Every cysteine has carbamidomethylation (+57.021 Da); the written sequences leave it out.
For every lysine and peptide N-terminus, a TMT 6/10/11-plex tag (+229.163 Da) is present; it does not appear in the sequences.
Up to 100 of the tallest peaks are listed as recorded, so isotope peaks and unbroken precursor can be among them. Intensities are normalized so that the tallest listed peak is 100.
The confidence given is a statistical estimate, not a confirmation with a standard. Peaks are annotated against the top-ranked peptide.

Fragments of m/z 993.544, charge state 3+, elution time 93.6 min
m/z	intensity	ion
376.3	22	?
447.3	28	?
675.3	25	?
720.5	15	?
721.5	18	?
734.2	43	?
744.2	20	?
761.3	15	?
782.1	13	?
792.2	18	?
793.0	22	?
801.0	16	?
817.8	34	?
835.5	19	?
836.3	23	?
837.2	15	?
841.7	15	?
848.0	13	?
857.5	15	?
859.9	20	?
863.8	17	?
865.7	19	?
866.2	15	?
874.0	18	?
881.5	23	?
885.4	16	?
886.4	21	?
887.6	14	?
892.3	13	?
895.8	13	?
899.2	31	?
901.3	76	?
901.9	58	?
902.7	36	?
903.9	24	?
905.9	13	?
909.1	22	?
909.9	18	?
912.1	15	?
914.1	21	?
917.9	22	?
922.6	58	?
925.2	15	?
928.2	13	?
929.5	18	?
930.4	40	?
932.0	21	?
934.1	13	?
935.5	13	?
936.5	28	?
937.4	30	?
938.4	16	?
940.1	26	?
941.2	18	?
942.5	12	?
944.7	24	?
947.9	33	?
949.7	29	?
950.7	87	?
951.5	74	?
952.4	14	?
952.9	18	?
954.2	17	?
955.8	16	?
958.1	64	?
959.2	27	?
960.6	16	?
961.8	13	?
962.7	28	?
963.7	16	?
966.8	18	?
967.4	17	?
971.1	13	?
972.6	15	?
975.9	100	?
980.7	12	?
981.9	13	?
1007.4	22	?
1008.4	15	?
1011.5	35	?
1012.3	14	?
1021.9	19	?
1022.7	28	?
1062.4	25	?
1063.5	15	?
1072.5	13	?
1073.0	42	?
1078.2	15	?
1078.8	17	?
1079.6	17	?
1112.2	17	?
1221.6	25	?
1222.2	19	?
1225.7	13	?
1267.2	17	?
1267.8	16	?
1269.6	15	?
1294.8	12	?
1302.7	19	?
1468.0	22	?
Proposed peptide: unknown
Observed mass: 2977.610 Da

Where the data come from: The sample is from Mus musculus. The study asks which proteins associate with MIR (a SINE transposable element family) in mouse embryonic stem cells. Cell lines expressing biotinylated dCas9 with MIR-targeting sgRNAs were used for CAPTURE2.0 biotin pull-down, and the captured proteins were quantified by TMT-labelled mass spectrometry, with the conditions multiplexed in one run. Conditions of this sample: strain: embryonic stem cells; material: cells; extract: CAPTURE2.0 biotin pull-down (biotinylated dCas9 with MIR-targeting sgRNAs). The proteins had been digested by trypsin. Fragmentation: CID; instrument: Orbitrap Eclipse. Fragment m/z values are accurate only to about 0.5.